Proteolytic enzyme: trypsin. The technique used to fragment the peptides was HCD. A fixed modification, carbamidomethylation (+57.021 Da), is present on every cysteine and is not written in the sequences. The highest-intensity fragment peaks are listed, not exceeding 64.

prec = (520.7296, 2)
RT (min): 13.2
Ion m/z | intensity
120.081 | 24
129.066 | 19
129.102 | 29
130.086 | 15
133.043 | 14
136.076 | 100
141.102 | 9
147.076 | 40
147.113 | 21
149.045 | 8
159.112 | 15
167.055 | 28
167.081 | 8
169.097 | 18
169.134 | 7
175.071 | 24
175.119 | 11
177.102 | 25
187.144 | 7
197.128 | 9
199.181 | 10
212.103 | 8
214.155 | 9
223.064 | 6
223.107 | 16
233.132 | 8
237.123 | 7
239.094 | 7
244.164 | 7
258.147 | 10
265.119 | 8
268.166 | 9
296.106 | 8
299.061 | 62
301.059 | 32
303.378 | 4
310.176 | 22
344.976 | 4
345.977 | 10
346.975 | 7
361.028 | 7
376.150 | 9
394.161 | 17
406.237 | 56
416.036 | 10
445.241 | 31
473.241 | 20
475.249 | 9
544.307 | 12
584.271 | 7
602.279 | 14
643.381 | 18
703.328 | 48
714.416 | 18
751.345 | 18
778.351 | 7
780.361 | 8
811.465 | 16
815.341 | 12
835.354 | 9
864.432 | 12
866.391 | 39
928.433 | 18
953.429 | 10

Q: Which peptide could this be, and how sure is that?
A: SSYTEYYK, fairly confident

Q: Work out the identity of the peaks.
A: y1-H2O at 129.10 | y1-NH3 at 130.09 | imm Y at 136.08 | a2 at 147.08 | y1 at 147.11 | b2 at 175.07 | y2 at 310.18 | int(YTE-H2O) at 376.15 | int(YTE) at 394.16 | y3 at 473.24 | y4-H2O at 584.27 | y4 at 602.28 | y5 at 703.33 | y6 at 866.39 | y7 at 953.43

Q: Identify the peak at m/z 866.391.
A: Ion: y6. m/z: 866.391. Corresponds to the last 6 residues (YTEYYK), charge 1+.

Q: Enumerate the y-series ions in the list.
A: y1, y2, y3, y4, y5, y6 and y7.

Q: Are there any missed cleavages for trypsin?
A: None.

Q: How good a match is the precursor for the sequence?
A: Expected m/z 520.7322; deviation -5.0 ppm.